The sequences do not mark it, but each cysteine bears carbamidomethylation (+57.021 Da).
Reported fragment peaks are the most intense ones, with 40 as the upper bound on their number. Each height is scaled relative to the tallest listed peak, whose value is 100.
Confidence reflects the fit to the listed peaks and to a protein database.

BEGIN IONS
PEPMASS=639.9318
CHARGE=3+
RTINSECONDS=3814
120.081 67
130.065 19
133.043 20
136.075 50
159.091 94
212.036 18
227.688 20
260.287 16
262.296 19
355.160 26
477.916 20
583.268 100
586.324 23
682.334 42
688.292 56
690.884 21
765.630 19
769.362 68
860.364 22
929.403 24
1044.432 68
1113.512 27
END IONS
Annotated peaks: y4 = 583.268, W immonium = 159.091, y6 = 769.362, y8 = 1044.432, F immonium = 120.081, b7 = 688.292, y5 = 682.334, b4 = 355.160, y7 = 929.403, C(cam) immonium = 133.043
Match: PAADEGFWDCSVCTFR
Match confidence: 0.90
Chemical formula: C83H116N22O27S2; Monoisotopic mass: 1916.7822 Da; Precursor error: -4.5 ppm; Cleavages seen: 7 of 15; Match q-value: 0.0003; Neutral mass: 1916.774 Da

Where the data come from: The sample originates from Homo sapiens. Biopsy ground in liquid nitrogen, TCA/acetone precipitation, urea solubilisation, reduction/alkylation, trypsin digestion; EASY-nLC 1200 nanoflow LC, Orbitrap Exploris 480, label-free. Sample conditions: material: colon biopsy tissue; clinical group: severe ulcerative colitis; treatment: none (no infliximab history). The peptides result from digestion with trypsin. The instrument in this experiment was Orbitrap Exploris 480; ions were fragmented by HCD.